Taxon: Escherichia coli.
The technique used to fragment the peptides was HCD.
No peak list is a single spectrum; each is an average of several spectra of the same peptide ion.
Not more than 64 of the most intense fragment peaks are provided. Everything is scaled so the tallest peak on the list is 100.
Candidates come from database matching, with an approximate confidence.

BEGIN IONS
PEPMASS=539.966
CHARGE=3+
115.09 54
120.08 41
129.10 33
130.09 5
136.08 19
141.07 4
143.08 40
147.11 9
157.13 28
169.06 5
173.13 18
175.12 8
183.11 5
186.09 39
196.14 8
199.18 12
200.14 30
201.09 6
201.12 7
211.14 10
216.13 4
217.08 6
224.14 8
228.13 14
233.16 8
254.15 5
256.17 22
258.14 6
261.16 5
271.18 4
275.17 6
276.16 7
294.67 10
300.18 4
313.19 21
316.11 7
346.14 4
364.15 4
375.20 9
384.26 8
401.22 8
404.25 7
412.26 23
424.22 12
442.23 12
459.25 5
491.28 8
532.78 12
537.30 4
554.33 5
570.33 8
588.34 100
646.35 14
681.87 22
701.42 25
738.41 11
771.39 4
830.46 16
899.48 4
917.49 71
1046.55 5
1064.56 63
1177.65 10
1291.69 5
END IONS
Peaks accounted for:
- 147.11: y1 +K
- 276.16: y2 +E
- 404.25: y3 +K
- 491.28: y4 +S
- 588.34: y5 +P
- 294.67: y5(2+)
- 830.46: y7 +EL
- 459.25: y8(2+) +S
- 1064.56: y9 +F
- 532.78: y9(2+)
- 1177.65: y10 +L
- 1291.69: y11 +N
- 646.35: y11(2+)
- 681.87: y12(2+) +A
- 738.41: y13(2+) +L
- 143.08: b2 +AA
- 256.17: b3 +L
- 554.33: b6 +ANL
- 129.10: y1-18
- 130.09: y1-17
- 258.14: y2-18
- 570.33: y5-18
- 1046.55: y9-18
- 424.22: b5-17
- 537.30: b6-17
- 115.09: a2
- 186.09: int(AN)
- 200.14: int(NL-28)
- 211.14: int(LP)
- 216.13: int(SK)
- 217.08: int(SE)
- 228.13: int(NL)
- 233.16: int(LF-28)
- 261.16: int(LF)
- 313.19: int(PSK)
- 346.14: int(FSE-18)
- 364.15: int(FSE)
- 375.20: int(NLF)
- 412.26: int(LANL)
- 442.23: int(PSKE)
- 120.08: imm F
Candidates, best first:
  AALANLFSELPSKEK [secure, 99%]
Formula: C73H120N18O23; Calculated monoisotopic mass: 1616.8774 Da; Explained intensity: 72%; Bond coverage: 12 of 14; Source protein: tRNA-modifying protein YgfZ (ygfZ, P0ADE8); Position in protein: 127-141; Protein's organism: Escherichia coli; Order not fixed by the main ion series: E9-L10